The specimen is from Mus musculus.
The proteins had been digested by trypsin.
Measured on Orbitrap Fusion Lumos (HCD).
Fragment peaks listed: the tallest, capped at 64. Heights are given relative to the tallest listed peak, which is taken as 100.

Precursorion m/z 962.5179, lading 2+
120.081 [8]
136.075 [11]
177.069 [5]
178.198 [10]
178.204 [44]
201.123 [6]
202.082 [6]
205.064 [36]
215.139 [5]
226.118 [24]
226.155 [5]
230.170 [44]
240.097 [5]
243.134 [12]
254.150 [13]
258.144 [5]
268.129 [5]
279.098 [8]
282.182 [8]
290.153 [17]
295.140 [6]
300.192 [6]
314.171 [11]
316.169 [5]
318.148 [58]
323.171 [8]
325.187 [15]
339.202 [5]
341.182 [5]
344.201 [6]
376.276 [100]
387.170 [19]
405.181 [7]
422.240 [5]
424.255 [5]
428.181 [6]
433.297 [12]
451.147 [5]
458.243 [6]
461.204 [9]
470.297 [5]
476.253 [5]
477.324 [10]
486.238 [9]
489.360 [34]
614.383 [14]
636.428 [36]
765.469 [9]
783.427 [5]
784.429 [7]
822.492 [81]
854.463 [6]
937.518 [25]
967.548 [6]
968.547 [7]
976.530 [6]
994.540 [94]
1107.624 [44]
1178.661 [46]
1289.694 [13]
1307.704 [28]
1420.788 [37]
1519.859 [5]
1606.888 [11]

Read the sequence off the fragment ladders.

Neutral mass 1923.021 Da (precursor m/z 962.5179, 2+).

With water plus a proton (19.018) as the starting point, the y ladder from the C-terminus reads:
y1 376.276: +357.258 = K(+229.16)
y2 489.360: +113.084 = L/I
y3 636.428: +147.068 = F
y4 765.469: +129.041 = E
y5 822.492: +57.023 = G
y6 937.518: +115.026 = D
y7 994.540: +57.022 = G
y8 1107.624: +113.084 = L/I
y9 1178.661: +71.037 = A
y10 1307.704: +129.043 = E
y11 1420.788: +113.084 = L/I
y12 1519.859: +99.071 = V
y13 1606.888: +87.029 = S
Last y ion to MH+: 317.14 = a stretch of undetermined residues

b ions: N-terminus first, starting mass one proton (1.007):
b2 205.064: +204.057 = possibly G + M(+15.99) (order not shown)
b3 318.148: +113.084 = L/I
b4 405.181: +87.033 = S

Partial sequence: [204.057 Da]LSVLEALGDGEFLK(tmt). L stands for leucine or isoleucine, which have the same mass.

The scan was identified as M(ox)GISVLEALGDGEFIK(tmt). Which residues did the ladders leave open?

M(ox)G weighs 204.057, for the gap of 204.057.
Total: 1923.023 Da calculated, 1923.021 Da from the precursor.

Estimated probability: 0.99
Fragment assignments: [(376.276, "y(1) +K(tmt)"), (489.360, "y(2) +I"), (636.428, "y(3) +F"), (765.469, "y(4) +E"), (822.492, "y(5) +G"), (937.518, "y(6) +D"), (994.540, "y(7) +G"), (1107.624, "y(8) +L"), (1178.661, "y(9) +A"), (1307.704, "y(10) +E"), (1420.788, "y(11) +L"), (1519.859, "y(12) +V"), (1606.888, "y(13) +S"), (205.064, "b(2) +M(ox)G"), (318.148, "b(3) +I"), (405.181, "b(4) +S"), (976.530, "y(7)-H2O"), (1289.694, "y(10)-H2O"), (254.150, "b(3)-CH4SO"), (341.182, "b(4)-CH4SO"), (387.170, "b(4)-H2O"), (486.238, "b(5)-H2O"), (177.069, "a(2)"), (290.153, "a(3)"), (201.123, "internal IS"), (215.139, "internal LE-CO"), (243.134, "internal LE"), (258.144, "internal GIS"), (282.182, "internal ISV-H2O"), (300.192, "internal ISV"), (314.171, "internal LEA"), (120.081, "Imm-F"), (230.170, "tag ion")]